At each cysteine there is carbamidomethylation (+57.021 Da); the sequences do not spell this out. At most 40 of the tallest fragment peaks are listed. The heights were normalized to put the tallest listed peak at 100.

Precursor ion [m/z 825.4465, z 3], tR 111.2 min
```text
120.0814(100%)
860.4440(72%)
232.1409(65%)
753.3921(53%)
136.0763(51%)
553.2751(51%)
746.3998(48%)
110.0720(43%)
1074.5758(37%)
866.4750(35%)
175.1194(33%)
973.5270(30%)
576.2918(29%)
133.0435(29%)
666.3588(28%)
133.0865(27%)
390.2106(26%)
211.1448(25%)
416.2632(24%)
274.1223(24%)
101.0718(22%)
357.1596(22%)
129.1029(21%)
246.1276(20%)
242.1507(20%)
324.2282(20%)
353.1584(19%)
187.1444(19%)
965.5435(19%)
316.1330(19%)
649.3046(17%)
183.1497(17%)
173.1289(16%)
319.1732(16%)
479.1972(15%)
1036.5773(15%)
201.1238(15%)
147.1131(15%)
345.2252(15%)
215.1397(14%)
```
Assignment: DSK[+114.0429]VFPLLLCITLNGLCALGR
Match confidence: probable
PTMs: a diglycine remnant of ubiquitin on K3
Molecular formula: C109H184N30O31S2
Calculated monoisotopic mass: 2473.3185 Da
Mass error: -0.3 ppm
Intensity explained: 44%
Bonds covered: 9 of 20
Protein match: Gasdermin-E (GSDME, O60443)
Identified fragments: 120.0814 immonium F; 133.0435 immonium C(cam); 175.1194 y(1); 232.1409 y(2); 242.1507 internal-ALG; 324.2282 internal-PLL; 345.2252 y(3); 416.2632 y(4); 576.2918 y(5); 746.3998 y(7); 860.4440 y(8); 973.5270 y(9); 1074.5758 y(10)

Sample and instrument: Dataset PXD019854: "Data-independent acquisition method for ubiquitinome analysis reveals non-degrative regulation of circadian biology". The sample was sourced from Homo sapiens. The sample: strain: U2OS; material: cells; treatment: MG132 (proteasome inhibitor); dose: 10 µM; time: 4 h; medium: DMEM with 10% fetal bovine serum; extract: diGly (K-ε-GG) antibody enrichment; fraction: pool P1. Enzyme: trypsin. Spectra were recorded on Q Exactive using HCD fragmentation.